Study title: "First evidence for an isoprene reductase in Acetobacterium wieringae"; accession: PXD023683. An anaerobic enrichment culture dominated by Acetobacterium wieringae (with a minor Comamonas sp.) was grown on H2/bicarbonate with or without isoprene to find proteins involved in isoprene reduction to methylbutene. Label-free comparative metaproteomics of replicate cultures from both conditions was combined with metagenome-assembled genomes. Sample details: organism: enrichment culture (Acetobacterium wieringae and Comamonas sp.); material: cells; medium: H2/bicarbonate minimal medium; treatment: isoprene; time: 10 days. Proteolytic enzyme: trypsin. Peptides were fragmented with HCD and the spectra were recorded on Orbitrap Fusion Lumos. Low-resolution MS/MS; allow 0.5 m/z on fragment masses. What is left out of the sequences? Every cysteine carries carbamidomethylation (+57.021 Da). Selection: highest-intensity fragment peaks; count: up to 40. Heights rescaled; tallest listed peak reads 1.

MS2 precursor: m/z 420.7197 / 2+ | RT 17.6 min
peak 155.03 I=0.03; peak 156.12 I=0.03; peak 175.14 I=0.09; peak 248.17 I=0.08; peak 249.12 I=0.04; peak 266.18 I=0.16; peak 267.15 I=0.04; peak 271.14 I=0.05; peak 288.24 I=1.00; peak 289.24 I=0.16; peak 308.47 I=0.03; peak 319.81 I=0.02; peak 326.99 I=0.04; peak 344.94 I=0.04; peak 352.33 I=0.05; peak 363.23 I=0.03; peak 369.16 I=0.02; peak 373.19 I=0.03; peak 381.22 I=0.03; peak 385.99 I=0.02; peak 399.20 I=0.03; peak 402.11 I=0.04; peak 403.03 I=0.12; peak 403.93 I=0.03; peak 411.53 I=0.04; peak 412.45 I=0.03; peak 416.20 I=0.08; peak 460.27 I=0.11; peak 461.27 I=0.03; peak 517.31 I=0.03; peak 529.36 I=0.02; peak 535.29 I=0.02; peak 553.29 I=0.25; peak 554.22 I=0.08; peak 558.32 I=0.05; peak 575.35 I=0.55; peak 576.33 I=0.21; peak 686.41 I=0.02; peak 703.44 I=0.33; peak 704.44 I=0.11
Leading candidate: DTAHQLR (prob. 60%) / HQDTLAR (prob. 15%)
Different peptides fit this precursor.
Precursor neutral mass: 839.425 Da
Labelled peaks, assuming the first:
mz,ion
175.14,y(1)+
288.24,y(2)+
416.20,y(3)+
363.23,y(6)++
399.20,y(3)-NH3+
553.29,b(5)+ or y(4)+